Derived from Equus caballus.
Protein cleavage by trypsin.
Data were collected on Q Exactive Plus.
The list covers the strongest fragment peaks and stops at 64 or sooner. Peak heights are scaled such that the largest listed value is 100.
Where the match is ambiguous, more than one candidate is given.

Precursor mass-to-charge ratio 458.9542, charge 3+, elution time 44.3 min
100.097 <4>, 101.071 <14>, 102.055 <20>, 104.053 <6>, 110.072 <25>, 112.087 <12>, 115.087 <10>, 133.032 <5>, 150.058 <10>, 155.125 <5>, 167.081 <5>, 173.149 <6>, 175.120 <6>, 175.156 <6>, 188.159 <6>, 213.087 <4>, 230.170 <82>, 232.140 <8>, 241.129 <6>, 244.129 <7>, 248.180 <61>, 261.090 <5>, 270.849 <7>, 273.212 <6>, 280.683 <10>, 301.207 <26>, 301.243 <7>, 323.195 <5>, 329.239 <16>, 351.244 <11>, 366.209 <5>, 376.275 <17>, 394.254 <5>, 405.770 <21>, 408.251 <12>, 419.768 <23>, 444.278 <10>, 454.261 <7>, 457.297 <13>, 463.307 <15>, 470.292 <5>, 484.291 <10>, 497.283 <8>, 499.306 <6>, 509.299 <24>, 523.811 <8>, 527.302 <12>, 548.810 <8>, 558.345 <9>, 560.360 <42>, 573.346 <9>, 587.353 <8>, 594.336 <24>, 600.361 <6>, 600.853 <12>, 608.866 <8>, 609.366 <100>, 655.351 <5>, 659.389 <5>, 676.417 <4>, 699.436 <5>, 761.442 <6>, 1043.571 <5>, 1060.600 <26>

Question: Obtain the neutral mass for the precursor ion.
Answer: Taking the proton mass 1.00728 off the m/z and then multiplying by 3 gives 1373.841 Da.

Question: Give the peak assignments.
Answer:
| m/z | ion |
|---|---|
| 376.275 | y1 |
| 463.307 | y2 |
| 560.360 | y3 |
| 280.683 | y3++ |
| 523.811 | y7++ |
| 329.239 | b1 |
| 457.297 | b2 |
| 558.345 | b3 |
| 659.389 | b4 |
| 408.251 | b5++ |
| 699.436 | y4-NH3 |
| 301.243 | a1 |
| 101.071 | immonium Q |
| 112.087 | immonium R-NH3 |
| 230.170 | intact tag |

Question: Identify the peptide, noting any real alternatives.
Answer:
1. (+229.16)-VQTTRPSK(+229.16) [almost certain, 99%]